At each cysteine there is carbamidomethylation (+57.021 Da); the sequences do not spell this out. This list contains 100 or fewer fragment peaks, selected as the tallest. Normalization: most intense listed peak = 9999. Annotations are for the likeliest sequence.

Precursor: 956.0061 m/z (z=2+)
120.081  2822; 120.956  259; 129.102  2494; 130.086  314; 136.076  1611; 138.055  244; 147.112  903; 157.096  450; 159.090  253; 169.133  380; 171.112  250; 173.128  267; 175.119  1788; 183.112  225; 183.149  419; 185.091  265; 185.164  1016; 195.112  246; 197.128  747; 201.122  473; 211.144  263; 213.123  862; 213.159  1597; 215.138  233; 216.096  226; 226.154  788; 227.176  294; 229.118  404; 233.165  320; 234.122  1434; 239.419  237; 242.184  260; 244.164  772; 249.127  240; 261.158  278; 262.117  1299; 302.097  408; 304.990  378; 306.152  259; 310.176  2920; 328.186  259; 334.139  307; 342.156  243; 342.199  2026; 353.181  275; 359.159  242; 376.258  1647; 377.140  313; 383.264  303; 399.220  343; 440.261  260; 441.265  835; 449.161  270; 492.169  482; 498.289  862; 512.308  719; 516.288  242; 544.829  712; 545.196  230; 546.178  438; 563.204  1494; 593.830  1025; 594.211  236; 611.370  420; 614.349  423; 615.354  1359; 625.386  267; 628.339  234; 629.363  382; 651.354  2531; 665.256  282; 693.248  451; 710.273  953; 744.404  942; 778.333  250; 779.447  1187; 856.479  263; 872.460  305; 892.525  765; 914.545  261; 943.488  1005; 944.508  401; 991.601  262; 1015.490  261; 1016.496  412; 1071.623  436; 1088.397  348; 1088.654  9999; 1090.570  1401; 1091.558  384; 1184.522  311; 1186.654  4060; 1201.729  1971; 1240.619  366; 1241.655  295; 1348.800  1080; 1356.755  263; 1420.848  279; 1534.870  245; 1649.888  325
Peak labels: 175.12: y1, 651.35: y5, 779.45: y6, 892.53: y7, 991.60: y8, 1088.65: y9, 544.83: y9²⁺, 1201.73: y10, 1348.80: y11, 1534.87: y13, 1649.89: y14, 262.12: b2, 377.14: b3, 492.17: b4, 563.20: b5, 710.27: b6, 1071.62: y9-NH3, 545.20: b5-H2O, 546.18: b5-NH3, 693.25: b6-NH3, 234.12: a2, 169.13: int. PV-CO, 183.15: int. LP-CO, 185.16: int. VL-CO, 197.13: int. PV, 211.14: int. LP, 213.16: int. VL, 226.15: int. KP, 233.17: int. FL-CO, 242.18: int. LK, 261.16: int. FL, 302.10: int. DDA, 334.14: int. DAF, 449.16: int. FDDA, 120.08: imm F
Proposed sequence: NFDDAFLPVLKPHLER
Estimated confidence: high, 99%
Elemental formula: C89H135N23O24
Error: -3.9 ppm
Backbone bonds with an ion: 11 of 15
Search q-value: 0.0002
Order not shown by the fragments: N1-F2, P12-E15

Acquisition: Sample from Mus musculus. Conditions of this sample: material: male germ cells; fraction: fraction 4. Cleaved with trypsin. Fragmentation was carried out by HCD, with Q Exactive HF as the instrument.